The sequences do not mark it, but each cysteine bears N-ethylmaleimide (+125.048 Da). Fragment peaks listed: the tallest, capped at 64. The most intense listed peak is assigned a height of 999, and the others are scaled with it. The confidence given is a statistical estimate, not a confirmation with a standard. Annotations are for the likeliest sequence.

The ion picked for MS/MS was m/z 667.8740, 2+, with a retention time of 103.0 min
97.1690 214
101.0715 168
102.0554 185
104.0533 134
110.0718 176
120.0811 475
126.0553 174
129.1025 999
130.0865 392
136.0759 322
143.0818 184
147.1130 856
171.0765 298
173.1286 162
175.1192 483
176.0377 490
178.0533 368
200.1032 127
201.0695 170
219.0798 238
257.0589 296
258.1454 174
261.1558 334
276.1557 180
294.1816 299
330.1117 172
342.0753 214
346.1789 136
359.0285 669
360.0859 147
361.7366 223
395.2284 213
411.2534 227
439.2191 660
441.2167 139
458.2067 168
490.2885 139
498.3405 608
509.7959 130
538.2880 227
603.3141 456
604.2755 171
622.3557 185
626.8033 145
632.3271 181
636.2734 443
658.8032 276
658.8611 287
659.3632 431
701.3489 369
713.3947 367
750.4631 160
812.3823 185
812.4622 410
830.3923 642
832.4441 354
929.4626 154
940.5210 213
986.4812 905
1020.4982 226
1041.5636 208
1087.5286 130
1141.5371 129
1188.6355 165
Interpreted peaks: 147.1130 -> y1+ | 294.1816 -> y2+ | 395.2284 -> y3+ | 622.3557 -> y5+ | 713.3947 -> b6+ | 812.4622 -> b7+ | 940.5210 -> b8+ | 1041.5636 -> b9+ | 1188.6355 -> b10+ | 129.1025 -> y1-H2O+ | 130.0865 -> y1-NH3+ | 659.3632 -> precursor-NH3++ | 101.0715 -> immonium Q | 102.0554 -> immonium E | 120.0811 -> immonium F
Best match: NRESLIVQTFK
Estimated probability: 99%
Not ruled out: nothing close
Modified residues: none
Elemental formula: C59H99N17O18
Theoretical neutral mass: 1333.7354 Da
Intensity explained: 29%
Cleavages seen: 5 of 10
Protein: E3 ubiquitin-protein ligase hyd (hyd, P51592)
Residues: 2350-2360
Species: Drosophila melanogaster

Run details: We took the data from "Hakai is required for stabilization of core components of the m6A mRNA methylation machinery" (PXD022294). Source species: Drosophila melanogaster. Sample conditions: strain: S2R+; material: cells; genotype: control knockdown (lacZ dsRNA). enzyme=trypsin. MS instrument: Q Exactive Plus | fragmentation: HCD.